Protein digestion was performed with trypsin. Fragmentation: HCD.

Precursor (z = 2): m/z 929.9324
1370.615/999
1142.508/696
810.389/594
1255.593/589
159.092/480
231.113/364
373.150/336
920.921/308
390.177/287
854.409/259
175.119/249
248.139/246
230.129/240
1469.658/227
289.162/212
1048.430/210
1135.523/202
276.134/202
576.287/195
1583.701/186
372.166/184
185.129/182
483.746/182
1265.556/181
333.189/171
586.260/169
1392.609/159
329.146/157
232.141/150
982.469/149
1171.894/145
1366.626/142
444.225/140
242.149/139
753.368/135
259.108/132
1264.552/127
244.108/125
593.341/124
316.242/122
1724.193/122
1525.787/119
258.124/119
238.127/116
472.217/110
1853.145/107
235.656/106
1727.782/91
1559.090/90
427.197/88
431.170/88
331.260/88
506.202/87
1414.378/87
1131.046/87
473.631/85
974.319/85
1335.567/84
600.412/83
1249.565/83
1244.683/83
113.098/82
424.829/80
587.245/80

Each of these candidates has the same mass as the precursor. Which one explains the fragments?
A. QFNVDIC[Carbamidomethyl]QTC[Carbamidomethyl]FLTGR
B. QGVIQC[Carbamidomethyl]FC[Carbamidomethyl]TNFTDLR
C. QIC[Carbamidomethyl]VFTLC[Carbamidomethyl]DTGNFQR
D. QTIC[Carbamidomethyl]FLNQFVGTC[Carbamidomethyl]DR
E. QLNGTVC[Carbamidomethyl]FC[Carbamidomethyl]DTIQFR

It is A, QFNVDIC[Carbamidomethyl]QTC[Carbamidomethyl]FLTGR.

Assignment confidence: confident, 99%
Fragment annotation: 175.119 y1 | 232.141 y2 | 248.139 a2 | 258.124 b2-H2O | 259.108 b2-NH3 | 276.134 b2 | 329.146 internal-NVD | 333.189 y3 | 372.166 b3-H2O | 373.150 b3-NH3 | 390.177 b3 | 472.217 b4-NH3 | 586.260 b5-H2O | 587.245 b5-NH3 | 593.341 y5 | 753.368 y6 | 854.409 y7 | 920.921 parent-H2O²⁺ | 982.469 y8 | 1142.508 y9 | 1255.593 y10 | 1370.615 y11